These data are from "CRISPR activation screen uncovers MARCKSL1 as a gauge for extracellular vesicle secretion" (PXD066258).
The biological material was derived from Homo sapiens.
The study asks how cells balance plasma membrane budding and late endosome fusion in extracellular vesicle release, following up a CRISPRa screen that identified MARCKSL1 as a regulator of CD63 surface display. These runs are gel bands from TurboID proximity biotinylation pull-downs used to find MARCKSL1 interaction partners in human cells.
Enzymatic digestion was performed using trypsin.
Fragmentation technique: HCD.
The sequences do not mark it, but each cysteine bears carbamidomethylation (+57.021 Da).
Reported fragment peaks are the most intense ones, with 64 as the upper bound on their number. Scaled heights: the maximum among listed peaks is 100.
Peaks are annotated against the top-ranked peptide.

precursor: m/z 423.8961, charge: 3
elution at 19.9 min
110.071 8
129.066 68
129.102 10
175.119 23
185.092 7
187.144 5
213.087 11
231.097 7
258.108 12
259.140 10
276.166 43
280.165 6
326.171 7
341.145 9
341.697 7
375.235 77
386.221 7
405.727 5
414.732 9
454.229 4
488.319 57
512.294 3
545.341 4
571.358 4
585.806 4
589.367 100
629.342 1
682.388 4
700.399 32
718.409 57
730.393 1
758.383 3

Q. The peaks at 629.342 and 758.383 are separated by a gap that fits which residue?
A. The peaks are 129.041 apart, matching glutamate (E) with residue mass 129.043.

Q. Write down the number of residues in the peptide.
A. Residue count: 10.

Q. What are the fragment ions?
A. 175.12 (y1), 375.24 (y3), 512.29 (y4), 585.81 (y9++), 629.34 (b5), 758.38 (b6), 730.39 (a6), 110.07 (H immonium)

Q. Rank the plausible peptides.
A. VMREIEHLSR
Reliability: high

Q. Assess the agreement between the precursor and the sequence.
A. Referenced to the computed m/z of 423.8959, the error is +0.4 ppm.